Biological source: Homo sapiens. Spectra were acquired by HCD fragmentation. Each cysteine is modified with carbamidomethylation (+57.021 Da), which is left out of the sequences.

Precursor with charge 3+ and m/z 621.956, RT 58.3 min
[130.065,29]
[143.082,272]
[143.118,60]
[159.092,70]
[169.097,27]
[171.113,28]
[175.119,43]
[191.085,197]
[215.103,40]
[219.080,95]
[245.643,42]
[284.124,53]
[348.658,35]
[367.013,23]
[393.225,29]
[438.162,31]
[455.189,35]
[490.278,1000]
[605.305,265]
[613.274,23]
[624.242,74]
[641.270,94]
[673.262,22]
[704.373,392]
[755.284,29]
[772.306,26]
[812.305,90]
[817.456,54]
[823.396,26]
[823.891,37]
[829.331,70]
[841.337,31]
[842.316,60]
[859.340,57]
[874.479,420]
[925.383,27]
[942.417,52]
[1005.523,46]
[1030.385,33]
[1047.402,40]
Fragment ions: 175.119 [y1 +R]; 393.225 [y3 +FA]; 490.278 [y4 +P]; 245.643 [y4^2]; 605.305 [y5 +D]; 704.373 [y6 +V]; 817.456 [y7 +I]; 874.479 [y8 +G]; 1005.523 [y9 +M]; 823.396 [y15^2]; 219.080 [b2 +SM]; 673.262 [b7]; 859.340 [b8 +W]; 1047.402 [b10 +MG]; 841.337 [b8-H2O]; 842.316 [b8-NH3]; 1030.385 [b10-NH3]; 191.085 [a2]; 143.118 [int. GI-CO]; 169.097 [int. PA]; 171.113 [int. GI]; 215.103 [int. VD]; 284.124 [int. PAD]; 455.189 [int. PADGN]; 641.270 [int. PADGNW]; 159.092 [W immonium]; 823.891 [y15^2 iso1]
Peptide call: SMPADGNWMGIVDPFAR
Chance of being right: 99%
Could also be: none close
Mods: none
Molecular formula: C82H122N22O24S2
Monoisotopic mass: 1862.8444 Da
Explained intensity: 81%
Neutral mass: 1862.846 Da